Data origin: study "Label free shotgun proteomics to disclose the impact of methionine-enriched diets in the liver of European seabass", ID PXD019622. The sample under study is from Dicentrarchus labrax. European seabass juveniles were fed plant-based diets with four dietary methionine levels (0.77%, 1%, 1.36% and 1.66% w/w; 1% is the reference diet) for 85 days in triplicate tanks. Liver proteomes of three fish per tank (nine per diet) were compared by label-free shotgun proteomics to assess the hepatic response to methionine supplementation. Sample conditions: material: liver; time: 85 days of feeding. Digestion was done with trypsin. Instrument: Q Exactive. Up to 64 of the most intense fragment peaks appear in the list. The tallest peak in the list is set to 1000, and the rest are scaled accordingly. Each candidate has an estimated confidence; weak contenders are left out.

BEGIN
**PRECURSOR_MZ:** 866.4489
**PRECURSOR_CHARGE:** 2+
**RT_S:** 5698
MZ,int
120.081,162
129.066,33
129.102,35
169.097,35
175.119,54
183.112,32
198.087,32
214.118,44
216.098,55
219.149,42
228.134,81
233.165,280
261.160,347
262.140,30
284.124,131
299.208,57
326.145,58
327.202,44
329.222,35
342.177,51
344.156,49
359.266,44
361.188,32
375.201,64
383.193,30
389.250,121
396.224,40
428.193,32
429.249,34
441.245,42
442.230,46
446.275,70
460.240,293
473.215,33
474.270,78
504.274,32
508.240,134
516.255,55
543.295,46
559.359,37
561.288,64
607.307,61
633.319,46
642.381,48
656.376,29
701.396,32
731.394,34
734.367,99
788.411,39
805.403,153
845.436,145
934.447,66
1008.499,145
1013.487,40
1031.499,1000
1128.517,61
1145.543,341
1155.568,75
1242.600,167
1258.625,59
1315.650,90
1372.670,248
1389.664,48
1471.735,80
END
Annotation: 175.119 y1 +R, 389.250 y3 +TI, 504.274 y4 +D, 633.319 y5 +E, 734.367 y6 +T, 805.403 y7 +A, 934.447 y8 +E, 1031.499 y9 +P, 516.255 y9++, 1145.543 y10 +N, 1258.625 y11 +L, 1315.650 y12 +G, 1372.670 y13 +G, 1471.735 y14 +V, 261.160 b2 +IF, 474.270 b5 +VGG, 701.396 b7 +LN, 1013.487 y9-H2O, 1128.517 y10-NH3, 233.165 a2, 446.275 a5, 214.118 internal-VGG, 228.134 internal-LN, 327.202 internal-VGGL, 342.177 internal-GGLN, 361.188 internal-FVGG, 120.081 imm. F
Sequences that fit:
1. IFVGGLNPEATEDTIR (confidence 99%)
Chemical formula: C76H122N20O26 | Theoretical neutral mass: 1730.8839 Da | Matched intensity: 62% | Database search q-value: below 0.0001 | Species: Dicentrarchus labrax | Observed mass: 1730.883 Da